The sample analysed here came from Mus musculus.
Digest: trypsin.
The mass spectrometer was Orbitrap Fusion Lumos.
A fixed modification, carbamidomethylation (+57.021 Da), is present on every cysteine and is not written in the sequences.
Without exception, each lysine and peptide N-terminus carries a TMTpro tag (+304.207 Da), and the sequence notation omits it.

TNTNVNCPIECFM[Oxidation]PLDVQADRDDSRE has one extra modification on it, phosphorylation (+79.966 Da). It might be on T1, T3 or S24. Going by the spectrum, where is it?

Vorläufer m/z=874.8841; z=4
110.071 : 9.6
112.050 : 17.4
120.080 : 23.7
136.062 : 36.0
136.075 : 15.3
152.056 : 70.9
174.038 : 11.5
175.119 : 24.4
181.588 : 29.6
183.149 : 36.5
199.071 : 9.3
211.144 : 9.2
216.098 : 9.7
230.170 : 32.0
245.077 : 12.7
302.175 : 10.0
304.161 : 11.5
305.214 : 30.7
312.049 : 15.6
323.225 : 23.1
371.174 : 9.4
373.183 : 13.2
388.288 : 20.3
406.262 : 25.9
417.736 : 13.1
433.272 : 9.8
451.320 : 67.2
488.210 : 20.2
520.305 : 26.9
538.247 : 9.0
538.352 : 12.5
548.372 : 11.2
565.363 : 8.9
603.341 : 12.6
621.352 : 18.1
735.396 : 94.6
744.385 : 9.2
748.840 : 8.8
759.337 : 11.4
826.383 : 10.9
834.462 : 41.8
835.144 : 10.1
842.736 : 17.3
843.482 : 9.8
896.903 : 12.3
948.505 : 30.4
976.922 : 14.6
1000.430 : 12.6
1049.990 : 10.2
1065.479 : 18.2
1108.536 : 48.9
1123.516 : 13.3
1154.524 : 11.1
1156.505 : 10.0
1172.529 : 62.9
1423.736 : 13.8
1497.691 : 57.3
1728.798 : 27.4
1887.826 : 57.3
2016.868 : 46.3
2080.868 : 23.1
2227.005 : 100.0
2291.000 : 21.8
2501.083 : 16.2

Judged by b(4) at 735.396, b(7) at 1108.536 and b(16) at 2227.005, the fit is to S24 and not to T3. Ion(s) b(4) at 735.396, b(7) at 1108.536 and b(16) at 2227.005: match for S24, no match for T1. Modified at S24: TNTNVNCPIECFM[Oxidation]PLDVQADRDDS[Phospho]RE.

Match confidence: 99%
Explained peaks:
- 120.080: F immonium
- 183.149: internal PI-CO
- 211.144: internal PI
- 216.098: internal NT
- 304.161: y(2)
- 305.214: tag ion
- 371.174: internal CPI
- 373.183: y(3)-H3PO4
- 406.262: b(1)
- 488.210: y(4)-H3PO4
- 520.305: b(2)
- 603.341: b(3)-H2O
- 621.352: b(3)
- 735.396: b(4)
- 759.337: y(6)-H3PO4
- 834.462: b(5)
- 948.505: b(6)
- 1108.536: b(7)
- 1172.529: y(10)-H3PO4
- 1497.691: y(13)-H3PO4
- 2080.868: y(17)-H3PO4
- 2227.005: b(16)
- 2291.000: y(19)-H3PO4